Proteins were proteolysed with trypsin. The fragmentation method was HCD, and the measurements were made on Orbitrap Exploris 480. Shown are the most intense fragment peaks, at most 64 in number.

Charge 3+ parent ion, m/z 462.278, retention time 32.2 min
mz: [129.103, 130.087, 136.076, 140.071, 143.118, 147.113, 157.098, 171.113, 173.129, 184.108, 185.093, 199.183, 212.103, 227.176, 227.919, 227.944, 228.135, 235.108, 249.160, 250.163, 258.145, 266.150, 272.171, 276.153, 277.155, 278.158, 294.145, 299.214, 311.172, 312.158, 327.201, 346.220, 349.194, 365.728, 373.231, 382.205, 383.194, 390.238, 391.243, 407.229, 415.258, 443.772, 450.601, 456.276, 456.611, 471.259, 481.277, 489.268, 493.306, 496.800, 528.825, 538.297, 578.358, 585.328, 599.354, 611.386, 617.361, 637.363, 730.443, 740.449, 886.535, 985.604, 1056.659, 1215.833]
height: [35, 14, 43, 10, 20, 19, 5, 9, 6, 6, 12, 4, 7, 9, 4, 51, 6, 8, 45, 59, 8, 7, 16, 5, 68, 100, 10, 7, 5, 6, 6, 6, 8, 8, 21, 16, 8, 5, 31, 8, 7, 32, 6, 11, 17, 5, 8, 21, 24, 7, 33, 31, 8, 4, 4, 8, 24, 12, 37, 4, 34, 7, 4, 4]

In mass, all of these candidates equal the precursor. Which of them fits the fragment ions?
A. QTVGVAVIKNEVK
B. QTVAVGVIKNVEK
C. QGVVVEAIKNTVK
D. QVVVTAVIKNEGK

Best fit: B
Matched b and y fragment ions: 9 for A, 13 for B, 1 for C and 3 for D.

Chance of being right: 0.99
Fragment matches:
730.443: y6
129.103: y1-H2O
886.535: y8
528.825: y10²⁺
443.772: y8²⁺
538.297: b6-H2O
493.306: y9²⁺
617.361: y5
489.268: y4
147.113: y1
456.611: parent-H2O³⁺+i
382.205: b4-H2O
130.087: y1-NH3
637.363: b7-H2O
456.276: parent-H2O³⁺
258.145: y2-H2O
481.277: b5-H2O
578.358: y11²⁺
365.728: y6²⁺
383.194: b4-NH3
212.103: b2-H2O
985.604: y9
415.258: y7²⁺
496.800: b10-H2O²⁺
312.158: b3-NH3
228.135: int. AVG
327.201: int. VAVG
311.172: b3-H2O
471.259: y4-H2O
276.153: y2
599.354: y5-H2O